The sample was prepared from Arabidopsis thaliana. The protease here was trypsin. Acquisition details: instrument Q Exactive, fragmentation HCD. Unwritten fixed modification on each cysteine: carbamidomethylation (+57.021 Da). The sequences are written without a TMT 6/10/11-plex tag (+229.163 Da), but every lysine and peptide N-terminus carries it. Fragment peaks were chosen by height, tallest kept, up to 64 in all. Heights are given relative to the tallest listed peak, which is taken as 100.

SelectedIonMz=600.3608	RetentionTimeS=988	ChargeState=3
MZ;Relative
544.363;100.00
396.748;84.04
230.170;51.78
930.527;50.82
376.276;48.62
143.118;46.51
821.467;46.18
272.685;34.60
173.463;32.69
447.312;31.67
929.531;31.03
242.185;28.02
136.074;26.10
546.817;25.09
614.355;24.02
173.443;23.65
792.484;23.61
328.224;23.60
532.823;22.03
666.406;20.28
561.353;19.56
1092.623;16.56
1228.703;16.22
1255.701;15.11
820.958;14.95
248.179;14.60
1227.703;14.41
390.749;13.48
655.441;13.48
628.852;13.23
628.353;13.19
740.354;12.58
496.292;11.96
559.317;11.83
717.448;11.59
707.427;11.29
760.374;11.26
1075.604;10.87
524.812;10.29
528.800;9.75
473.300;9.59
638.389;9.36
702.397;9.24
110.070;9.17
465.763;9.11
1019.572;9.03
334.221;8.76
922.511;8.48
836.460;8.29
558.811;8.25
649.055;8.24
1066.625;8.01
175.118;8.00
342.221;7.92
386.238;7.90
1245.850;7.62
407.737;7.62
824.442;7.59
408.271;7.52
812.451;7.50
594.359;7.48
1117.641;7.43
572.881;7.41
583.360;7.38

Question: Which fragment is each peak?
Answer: 376.276 y1 +K, 447.312 y2 +A, 544.363 y3 +P, 272.685 y3++, 707.427 y4 +Y, 922.511 y7 +GGT, 1019.572 y8 +P, 558.811 y9++ +P, 473.300 b2 +SR, 342.221 b4++ +PI, 390.749 b5++ +P, 496.292 b8++ +PGG, 1092.623 b9 +T, 546.817 b9++, 1255.701 b10 +Y, 628.353 b10++, 666.406 b4-NH3, 1075.604 b9-NH3, 1227.703 a10, 594.359 precursor-H2O+++, 136.074 immonium Y, 230.170 tag ion, 628.852 b10++ iso1, 1228.703 a10 iso1

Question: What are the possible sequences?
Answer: SRPIPPGGTYPAK, fairly confident, 90%

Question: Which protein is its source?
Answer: 7-hydroxymethyl chlorophyll a reductase, chloroplastic (HCAR, Q8GS60), residues 47 to 59; the same sequence is also encoded elsewhere (other genes: 3).

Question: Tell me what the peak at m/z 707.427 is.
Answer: The signal at m/z 707.427 corresponds to y4, namely the last 4 residues (YPAK), charge 1+.

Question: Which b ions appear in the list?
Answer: b2, b4, b5, b8, b9 and b10.

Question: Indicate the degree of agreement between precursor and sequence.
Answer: Calculation gives m/z 600.3575, hence an error of +5.5 ppm.